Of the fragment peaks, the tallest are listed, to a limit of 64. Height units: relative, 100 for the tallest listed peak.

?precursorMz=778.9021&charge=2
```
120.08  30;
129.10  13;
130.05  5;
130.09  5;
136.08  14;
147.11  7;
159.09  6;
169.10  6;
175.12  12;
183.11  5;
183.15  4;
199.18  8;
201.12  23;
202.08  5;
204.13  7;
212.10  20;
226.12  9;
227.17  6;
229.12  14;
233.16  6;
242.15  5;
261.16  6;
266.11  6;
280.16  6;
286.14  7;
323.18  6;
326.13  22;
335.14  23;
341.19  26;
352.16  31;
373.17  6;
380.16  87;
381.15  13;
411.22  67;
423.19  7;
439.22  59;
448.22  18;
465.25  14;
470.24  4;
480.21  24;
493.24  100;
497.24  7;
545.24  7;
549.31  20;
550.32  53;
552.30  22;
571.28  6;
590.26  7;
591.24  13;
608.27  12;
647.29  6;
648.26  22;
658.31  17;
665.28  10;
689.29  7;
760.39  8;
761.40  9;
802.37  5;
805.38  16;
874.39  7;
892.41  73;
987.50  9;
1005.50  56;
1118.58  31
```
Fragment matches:
120.08: imm F
129.10: y1-18
130.09: y1-17
147.11: y1
183.11: a2
204.13: y2
323.18: y3-18
326.13: b3
341.19: y3
411.22: a4
423.19: internal-SFST
439.22: b4
470.24: y4
552.30: b5
571.28: y5
658.31: y6
805.38: y7
874.39: y8-18
892.41: y8
987.50: y9-18
1005.50: y9
1118.58: y10
Possible sequences:
* [Gln->pyro-Glu]-QVDILLSFSTEHGK (prob. 99%)
Modified residues: cyclisation to pyroglutamate on the N-terminus | Formula: C70H109N17O23 | Calculated mass: 1555.7882 Da | Precursor mass error: +0.9 ppm | Bonds covered: 11 of 13 | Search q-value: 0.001 | Measured neutral mass: 1555.790 Da

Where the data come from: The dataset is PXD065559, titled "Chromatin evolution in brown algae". Recorded for this sample: organism: Undaria pinnatifida; medium: Provasoli enriched seawater; extract: acid-extracted histones, in-gel trypsin digest; method: Orbitrap Astral, data-dependent acquisition. The proteins underwent trypsin digestion. Fragmentation was carried out by HCD.